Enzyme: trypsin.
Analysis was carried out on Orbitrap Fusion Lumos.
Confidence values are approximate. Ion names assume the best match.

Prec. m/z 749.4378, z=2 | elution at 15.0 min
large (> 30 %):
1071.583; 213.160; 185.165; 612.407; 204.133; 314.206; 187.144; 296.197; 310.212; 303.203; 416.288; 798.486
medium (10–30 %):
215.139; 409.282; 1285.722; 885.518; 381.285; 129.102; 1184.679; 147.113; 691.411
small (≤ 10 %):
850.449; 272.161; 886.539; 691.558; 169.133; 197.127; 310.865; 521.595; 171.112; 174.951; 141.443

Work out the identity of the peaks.
147.11 [y1], 204.13 [y2], 303.20 [y3], 416.29 [y4], 612.41 [y6], 798.49 [y7], 885.52 [y8], 1071.58 [y10], 1184.68 [y11], 1285.72 [y12], 213.16 [b2], 314.21 [b3], 129.10 [y1-18], 296.20 [b3-18], 409.28 [b4-18], 185.17 [a2], 169.13 [int. PV-28], 171.11 [int. LG], 187.14 [int. LT-28], 197.13 [int. PV], 215.14 [int. LT], 272.16 [int. TLG], 310.21 [int. PVL]

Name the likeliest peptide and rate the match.
VLTLGESWPVLVGK [firm]

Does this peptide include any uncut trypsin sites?
No.

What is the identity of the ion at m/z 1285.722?
m/z 1285.722 represents y12, namely the last 12 residues (TLGESWPVLVGK), charge 1+.

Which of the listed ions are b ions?
b2 and b3.

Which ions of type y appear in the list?
y1, y2, y3, y4, y6, y7, y8, y10, y11 and y12.